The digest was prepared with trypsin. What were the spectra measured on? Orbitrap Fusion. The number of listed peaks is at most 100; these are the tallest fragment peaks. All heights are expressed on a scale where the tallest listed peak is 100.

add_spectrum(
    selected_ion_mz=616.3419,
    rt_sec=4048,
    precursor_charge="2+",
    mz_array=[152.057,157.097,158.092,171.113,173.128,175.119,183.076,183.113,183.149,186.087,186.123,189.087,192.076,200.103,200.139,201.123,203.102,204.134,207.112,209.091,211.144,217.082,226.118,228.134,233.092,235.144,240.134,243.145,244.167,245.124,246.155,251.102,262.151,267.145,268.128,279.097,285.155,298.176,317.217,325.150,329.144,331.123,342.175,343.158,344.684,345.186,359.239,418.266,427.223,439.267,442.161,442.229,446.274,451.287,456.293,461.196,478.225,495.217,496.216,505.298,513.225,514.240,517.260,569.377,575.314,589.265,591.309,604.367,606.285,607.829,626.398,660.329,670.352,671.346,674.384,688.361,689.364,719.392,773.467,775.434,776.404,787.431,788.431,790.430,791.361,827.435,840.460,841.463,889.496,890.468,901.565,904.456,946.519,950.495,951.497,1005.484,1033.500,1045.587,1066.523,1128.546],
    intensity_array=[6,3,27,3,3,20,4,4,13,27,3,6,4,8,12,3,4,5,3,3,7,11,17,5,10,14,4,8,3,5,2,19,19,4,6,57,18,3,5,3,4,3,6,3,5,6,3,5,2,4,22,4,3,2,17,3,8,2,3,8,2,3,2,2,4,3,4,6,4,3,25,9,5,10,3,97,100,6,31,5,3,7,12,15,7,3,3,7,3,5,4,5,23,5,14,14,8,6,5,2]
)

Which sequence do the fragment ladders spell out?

Precursor m/z = 616.3419, charge = 2+, neutral mass = 1230.669 Da.

y ions, from the C-terminus, starting at water plus a proton (19.018):
y1 175.119: +156.101 = R
y2 246.155: +71.036 = A
y3 359.239: +113.084 = L/I
y4 456.293: +97.054 = P
y5 569.377: +113.084 = L/I
y6 626.398: +57.021 = G
y7 773.467: +147.069 = F
y8 901.565: +128.098 = K
Remainder from the last y ion to MH+: 330.11 = a gap, not read here

The b series goes from the N-terminus, and its starting value is a proton (1.007):
b2 217.082: +216.075 = a mass that would fit D + T, or E + S
b3 331.123: +114.041 = N
b5 606.285: +275.162 = a mass that would fit F + K
b7 776.404: +170.119 = a mass that would fit A + V, or G + L/I

These steps get as far as [gap 216.075]NKFGLPLAR, leaving the gaps open. L stands for leucine or isoleucine, which have the same mass.

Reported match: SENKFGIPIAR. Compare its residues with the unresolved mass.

SE accounts for the 216.075 gap (calc. 216.075).
The whole peptide comes to 1230.672 Da, against 1230.669 measured.

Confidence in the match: very high
Peak assignments: y1 = 175.119, y2 = 246.155, y3 = 359.239, y4 = 456.293, y5 = 569.377, y6 = 626.398, y7 = 773.467, y8 = 901.565, y8++ = 451.287, b2 = 217.082, b3 = 331.123, b5 = 606.285, b7 = 776.404, y1-NH3 = 158.092, y4-NH3 = 439.267, b5-NH3 = 589.265, a2 = 189.087, precursor-NH3++ = 607.829
Another precursor seems to contribute: NAVGVADVSTLGK/2 at m/z 615.84, with b2 = 186.087, y2 = 204.134, b3 = 285.155, y3 = 317.217, b4 = 342.175, y4 = 418.266, y5 = 505.298, y6 = 604.367, y7 = 719.392, y8 = 790.430, y9 = 889.496, y10 = 946.519, y11 = 1045.587